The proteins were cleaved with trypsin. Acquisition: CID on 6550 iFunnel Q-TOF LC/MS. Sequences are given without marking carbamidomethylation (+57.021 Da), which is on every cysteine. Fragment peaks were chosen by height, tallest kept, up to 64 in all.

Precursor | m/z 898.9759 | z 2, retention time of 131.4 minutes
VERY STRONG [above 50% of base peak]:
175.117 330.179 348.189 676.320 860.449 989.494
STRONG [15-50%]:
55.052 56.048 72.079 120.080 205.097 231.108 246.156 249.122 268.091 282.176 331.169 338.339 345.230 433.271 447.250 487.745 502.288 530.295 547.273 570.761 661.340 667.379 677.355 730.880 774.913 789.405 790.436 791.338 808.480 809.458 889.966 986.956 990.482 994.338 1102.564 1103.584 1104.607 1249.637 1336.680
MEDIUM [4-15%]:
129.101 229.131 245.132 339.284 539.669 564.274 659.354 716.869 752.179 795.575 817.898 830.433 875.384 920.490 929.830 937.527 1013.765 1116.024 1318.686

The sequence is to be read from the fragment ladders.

Given a precursor m/z of 898.9759 and a charge of 2+, the neutral mass equals 1795.937 Da.

In the y series, reading runs from the C-terminus and begins at water plus a proton (19.018):
y1 175.117: +156.099 = R
y2 246.156: +71.039 = A
y3 345.230: +99.074 = V
y5 547.273: +202.043 = tentatively D + S, order unknown
y6 676.320: +129.047 = E
y7 789.405: +113.085 = L/I
y8 860.449: +71.044 = A
y9 989.494: +129.045 = E
y10 1102.564: +113.070 = L/I
y11 1249.637: +147.073 = F
y12 1336.680: +87.043 = S
End of the y ladder to MH+: 460.26 = an open gap

b series read N-terminus first; origin at a proton (1.007):
b2 249.122: +248.115 = tentatively F + T, order unknown
b3 348.189: +99.067 = V

Joining the ladders at b 348.189 and y 1336.680: 113.08 = L/I

Putting the steps together: [248.115]VLSFLEALE[202.043]VAR. This is not a full sequence. Any L could be I.

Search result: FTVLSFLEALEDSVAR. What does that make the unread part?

Gap 248.115 -> FT (248.116)
Gap 202.043 -> DS (202.059)
The peptide's calculated mass is 1795.936 Da.

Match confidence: 0.99
Annotation: 72.079 = immonium V, 120.080 = immonium F, 175.117 = y1+, 229.131 = y2-NH3+, 246.156 = y2+, 249.122 = b2+, 330.179 = b3-H2O+, 345.230 = y3+, 348.189 = b3+, 530.295 = b5-H2O+, 547.273 = y5+, 676.320 = y6+, 677.355 = b6-H2O+, 716.869 = y13-NH3++, 774.913 = y14++, 789.405 = y7+, 790.436 = b7-H2O+, 860.449 = y8+, 889.966 = precursor-H2O++, 989.494 = y9+, 1102.564 = y10+, 1249.637 = y11+, 1318.686 = y12-H2O+, 1336.680 = y12+